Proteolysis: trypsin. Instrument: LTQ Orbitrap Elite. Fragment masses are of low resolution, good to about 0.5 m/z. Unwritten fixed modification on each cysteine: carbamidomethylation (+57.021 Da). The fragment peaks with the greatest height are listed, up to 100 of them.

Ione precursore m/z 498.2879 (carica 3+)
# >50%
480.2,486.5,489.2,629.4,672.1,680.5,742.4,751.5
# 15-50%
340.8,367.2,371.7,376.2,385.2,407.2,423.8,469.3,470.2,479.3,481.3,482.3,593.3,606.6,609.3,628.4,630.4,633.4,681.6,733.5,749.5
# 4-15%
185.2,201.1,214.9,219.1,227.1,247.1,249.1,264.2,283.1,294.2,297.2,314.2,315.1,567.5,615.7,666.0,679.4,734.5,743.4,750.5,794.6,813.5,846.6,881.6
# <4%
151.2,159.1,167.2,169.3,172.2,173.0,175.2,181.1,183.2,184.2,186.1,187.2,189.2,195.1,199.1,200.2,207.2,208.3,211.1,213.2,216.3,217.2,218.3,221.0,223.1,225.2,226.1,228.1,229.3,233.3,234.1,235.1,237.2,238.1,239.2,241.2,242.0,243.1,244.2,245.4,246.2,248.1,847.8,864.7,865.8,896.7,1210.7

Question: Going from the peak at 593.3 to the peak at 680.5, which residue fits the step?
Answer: The residue mass of serine (S) is 87.0, which matches the gap of 87.2.

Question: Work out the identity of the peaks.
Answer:
151.2  y1
264.2  y2
593.3  y5
680.5  y6
340.8  y6++
751.5  y7
376.2  y7++
864.7  y8
629.4  b5
315.1  b5++
742.4  b6
371.7  b6++
813.5  b7
407.2  b7++
615.7  b11++
672.1  b12++
367.2  y7-H2O++
846.6  y8-H2O
606.6  b11-H2O++
630.4  b5 isotope
681.6  y6 isotope
743.4  b6 isotope

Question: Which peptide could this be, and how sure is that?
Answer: K(+4.03)YDAFLASESLIK(+4.03) (very strong)

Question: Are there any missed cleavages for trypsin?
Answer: No, none.

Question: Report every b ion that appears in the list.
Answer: b5, b6, b7, b11 and b12.

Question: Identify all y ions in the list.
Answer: y1, y2, y5, y6, y7 and y8.

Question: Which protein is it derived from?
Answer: Large ribosomal subunit protein uL1 (RPL10A, P62906), residues 106 to 118.